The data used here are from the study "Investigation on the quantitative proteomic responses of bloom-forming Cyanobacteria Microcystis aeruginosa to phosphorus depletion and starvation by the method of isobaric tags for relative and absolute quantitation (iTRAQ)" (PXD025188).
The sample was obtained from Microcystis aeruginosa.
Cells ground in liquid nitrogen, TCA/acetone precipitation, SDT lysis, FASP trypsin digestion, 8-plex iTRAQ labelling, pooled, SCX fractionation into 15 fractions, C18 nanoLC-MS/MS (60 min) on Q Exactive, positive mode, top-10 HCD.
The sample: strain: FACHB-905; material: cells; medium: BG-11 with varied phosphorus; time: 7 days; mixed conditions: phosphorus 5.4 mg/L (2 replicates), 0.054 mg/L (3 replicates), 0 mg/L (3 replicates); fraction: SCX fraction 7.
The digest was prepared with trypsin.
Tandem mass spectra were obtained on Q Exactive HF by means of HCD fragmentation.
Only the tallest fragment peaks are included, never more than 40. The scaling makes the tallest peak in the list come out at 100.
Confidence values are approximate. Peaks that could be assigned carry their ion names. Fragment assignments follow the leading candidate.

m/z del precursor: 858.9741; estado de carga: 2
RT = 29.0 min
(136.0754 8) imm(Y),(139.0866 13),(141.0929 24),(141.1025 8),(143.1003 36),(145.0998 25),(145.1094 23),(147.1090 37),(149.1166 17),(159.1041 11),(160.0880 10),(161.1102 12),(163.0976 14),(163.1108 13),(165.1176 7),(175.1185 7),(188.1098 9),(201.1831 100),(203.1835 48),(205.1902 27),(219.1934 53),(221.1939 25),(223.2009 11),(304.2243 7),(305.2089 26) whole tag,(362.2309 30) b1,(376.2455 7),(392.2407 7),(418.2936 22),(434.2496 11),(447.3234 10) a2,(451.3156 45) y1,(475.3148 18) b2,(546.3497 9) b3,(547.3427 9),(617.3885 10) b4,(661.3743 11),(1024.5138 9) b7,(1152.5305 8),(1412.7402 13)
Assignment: [iTRAQ8plex]-GIAAYEDLEK[iTRAQ8plex] (prob. 90%)
Calculated monoisotopic mass: 1715.9555 Da
Precursor mass error: -12.7 ppm
Share of listed intensity explained: 21%
Bond coverage: 6 of 9
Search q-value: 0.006
Protein: mannose-1-phosphate guanylyltransferase (rfbM, B0JXB9)
Protein positions: 232-241
Observed mass: 1715.934 Da
Order not shown by the fragments: Y5-D7, L8-E9